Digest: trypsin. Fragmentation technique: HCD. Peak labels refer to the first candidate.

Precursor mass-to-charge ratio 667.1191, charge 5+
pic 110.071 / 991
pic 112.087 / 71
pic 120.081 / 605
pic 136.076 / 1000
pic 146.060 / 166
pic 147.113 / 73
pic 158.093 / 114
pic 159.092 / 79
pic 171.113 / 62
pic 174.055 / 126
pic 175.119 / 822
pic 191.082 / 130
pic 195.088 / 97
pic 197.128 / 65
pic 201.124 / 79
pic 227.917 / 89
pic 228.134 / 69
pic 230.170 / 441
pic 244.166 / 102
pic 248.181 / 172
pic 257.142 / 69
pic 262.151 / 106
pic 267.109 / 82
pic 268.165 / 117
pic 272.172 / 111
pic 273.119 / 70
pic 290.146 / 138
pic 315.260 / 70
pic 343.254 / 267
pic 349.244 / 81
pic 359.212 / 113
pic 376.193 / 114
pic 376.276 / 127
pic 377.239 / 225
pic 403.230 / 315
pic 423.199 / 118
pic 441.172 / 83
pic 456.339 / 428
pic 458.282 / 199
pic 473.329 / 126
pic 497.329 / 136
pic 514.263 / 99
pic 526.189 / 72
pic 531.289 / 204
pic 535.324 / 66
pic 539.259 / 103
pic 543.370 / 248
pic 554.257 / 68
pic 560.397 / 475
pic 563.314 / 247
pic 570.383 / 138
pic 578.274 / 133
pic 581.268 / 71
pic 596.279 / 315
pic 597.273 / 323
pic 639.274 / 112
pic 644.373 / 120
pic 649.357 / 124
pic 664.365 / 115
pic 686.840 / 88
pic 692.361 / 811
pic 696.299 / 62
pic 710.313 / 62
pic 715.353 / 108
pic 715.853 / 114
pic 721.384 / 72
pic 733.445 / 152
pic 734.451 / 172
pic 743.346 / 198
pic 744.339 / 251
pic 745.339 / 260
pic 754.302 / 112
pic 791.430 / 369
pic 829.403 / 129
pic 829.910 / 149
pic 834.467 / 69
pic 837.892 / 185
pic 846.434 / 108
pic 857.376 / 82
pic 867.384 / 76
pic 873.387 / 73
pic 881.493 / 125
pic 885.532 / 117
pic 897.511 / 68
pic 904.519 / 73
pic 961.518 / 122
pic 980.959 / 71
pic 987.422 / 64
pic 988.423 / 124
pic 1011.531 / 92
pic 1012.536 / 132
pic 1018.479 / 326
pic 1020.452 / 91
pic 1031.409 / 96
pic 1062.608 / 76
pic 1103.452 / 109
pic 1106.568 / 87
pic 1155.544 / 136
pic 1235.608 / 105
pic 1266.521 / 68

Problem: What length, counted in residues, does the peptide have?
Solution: Length: 27 residues.

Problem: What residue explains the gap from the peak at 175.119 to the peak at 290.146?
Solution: Subtraction gives 115.027, which matches the residue mass of aspartate (D) (115.027).

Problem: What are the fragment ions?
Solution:
136.076	imm Y
110.071	imm H
175.119	y1
692.361	b3
120.081	imm F
230.170	cleaved tag
791.430	b4
1018.479	y9
597.273	y16^3
403.230	y3
563.314	b2
377.239	b1
531.289	y4
837.892	y15^2
829.910	b12^2 M+1
290.146	y2
1155.544	y10
578.274	y10^2
829.403	b12^2
644.373	y5
423.199	int HGID
664.365	a3
158.093	y1-NH3
715.853	b10^2 M+1
715.353	b10^2
846.434	y7
1235.608	b8
514.263	y4-NH3
195.088	int HG
686.840	b9^2
1106.568	b7
267.109	int EH
349.244	a1
159.092	imm W
201.124	int IS
904.519	b5
112.087	imm R-NH3
273.119	y2-NH3
257.142	y4-H2O^2
535.324	a2
171.113	int GI

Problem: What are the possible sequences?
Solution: [TMT6plex]-FWEVISDEHGIDPTGTYHGDSDLQLDR
Conf.: 0.99

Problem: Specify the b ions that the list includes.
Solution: b1, b2, b3, b4, b5, b7, b8, b9, b10 and b12.

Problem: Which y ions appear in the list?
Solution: y1, y2, y3, y4, y5, y7, y9, y10, y15 and y16.

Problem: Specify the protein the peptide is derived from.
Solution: Tubulin beta chain (TUBB, P07437), residues 20 to 46.

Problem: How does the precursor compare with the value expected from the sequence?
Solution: The mass error is -1.2 ppm, as the calculated m/z is 667.1199.